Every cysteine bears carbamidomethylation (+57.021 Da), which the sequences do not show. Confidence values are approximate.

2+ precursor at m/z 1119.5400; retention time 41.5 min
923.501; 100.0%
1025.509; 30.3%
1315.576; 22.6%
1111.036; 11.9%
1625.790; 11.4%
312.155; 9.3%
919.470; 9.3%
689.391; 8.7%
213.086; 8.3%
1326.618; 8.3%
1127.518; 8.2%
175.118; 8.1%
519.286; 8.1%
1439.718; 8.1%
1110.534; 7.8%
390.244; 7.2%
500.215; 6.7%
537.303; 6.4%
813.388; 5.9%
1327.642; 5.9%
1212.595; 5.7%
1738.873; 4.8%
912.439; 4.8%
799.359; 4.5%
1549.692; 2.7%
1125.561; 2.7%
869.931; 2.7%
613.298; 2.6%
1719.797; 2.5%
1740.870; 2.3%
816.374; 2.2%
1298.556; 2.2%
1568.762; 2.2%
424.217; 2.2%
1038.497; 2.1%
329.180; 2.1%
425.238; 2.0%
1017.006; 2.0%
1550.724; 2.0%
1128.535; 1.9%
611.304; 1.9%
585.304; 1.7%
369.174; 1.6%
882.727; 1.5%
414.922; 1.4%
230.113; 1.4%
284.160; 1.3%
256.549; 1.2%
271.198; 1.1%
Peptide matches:
- GMPDVLGELNSSDPHGIESKR [very high, 99%]
PTMs: none | Monoisotopic mass: 2237.0746 Da | Mass error: -4.1 ppm | Order not shown by the fragments: G1-M2, P3-D4, S12-D13, P14-H15, G16-I17, S19-K20
Identified fragments: y1 175.118, PD internal 213.086, PDV internal 312.155, y3 390.244, PDVL internal 425.238, b5 500.215, y4 519.286, a6 585.304, PDVLGE internal 611.304, b6 613.298, y6 689.391, b8 799.359, y15(2+) 813.388, y16(2+) 869.931, b9 912.439, y17(2+) 919.470, y8 923.501, y19-NH3(2+) 1017.006, y19(2+) 1025.509, precursor-H2O(2+) 1110.534, precursor-NH3(2+) 1111.036, y10 1125.561, y11 1212.595, b13-NH3 1298.556, b13 1315.576, y13 1439.718, b15 1549.692, y14 1568.762, y15 1625.790, b17 1719.797, y16 1738.873

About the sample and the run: Organism of origin: Homo sapiens. Enzyme used for proteolysis: trypsin. Fragmentation mode: HCD.